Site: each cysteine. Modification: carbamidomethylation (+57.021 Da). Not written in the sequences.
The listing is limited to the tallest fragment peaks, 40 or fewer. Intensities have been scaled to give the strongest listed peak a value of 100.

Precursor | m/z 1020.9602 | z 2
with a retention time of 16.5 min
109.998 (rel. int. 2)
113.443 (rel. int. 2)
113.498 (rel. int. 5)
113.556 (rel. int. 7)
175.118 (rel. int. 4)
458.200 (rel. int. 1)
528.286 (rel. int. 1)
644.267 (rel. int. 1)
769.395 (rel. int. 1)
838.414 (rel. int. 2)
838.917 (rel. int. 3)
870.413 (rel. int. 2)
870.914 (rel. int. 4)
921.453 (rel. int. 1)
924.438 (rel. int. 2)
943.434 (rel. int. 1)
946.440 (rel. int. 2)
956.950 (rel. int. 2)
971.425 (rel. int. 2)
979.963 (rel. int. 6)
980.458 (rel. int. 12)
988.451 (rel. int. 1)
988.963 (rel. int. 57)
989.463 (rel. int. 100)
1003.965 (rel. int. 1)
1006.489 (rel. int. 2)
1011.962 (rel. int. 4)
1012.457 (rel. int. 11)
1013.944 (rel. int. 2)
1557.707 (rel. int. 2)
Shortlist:
  Q[+0.9840]GDRGEAGAQGPM[+15.9949]GPSGPAGAR 55%
  Q[+0.9840]GDRGEAGAQGP[+15.9949]MGPSGPAGAR 30%
  something unlisted 15%
Organism: Homo sapiens
Measured neutral mass: 2039.906 Da
Fragment matches under the best match: {"175.118": "y1", "458.200": "b4", "528.286": "y6", "644.267": "b6", "769.395": "y9", "838.414": "y19-CH4SO^2", "838.917": "y19-CH4SO^2 M+1", "870.413": "y19^2", "870.914": "y19^2 M+1", "971.425": "b10", "988.963": "parent-CH4SO^2", "989.463": "parent-CH4SO^2 M+1", "1011.962": "parent-H2O^2", "1012.457": "parent-NH3^2"}

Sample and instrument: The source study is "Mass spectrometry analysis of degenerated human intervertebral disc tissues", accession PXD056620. Organism: Homo sapiens. FFPE sections lysed in SDS/TEAB, sonicated, S-Trap trypsin digestion, R3 desalting; nanoLC (UltiMate 3000) on Q Exactive HF Orbitrap, DDA, label-free. Experimental condition: material: intervertebral disc; clinical group: degenerative disc disease. The digesting enzyme was trypsin. The instrument in this experiment was Q Exactive HF; ions were fragmented by HCD.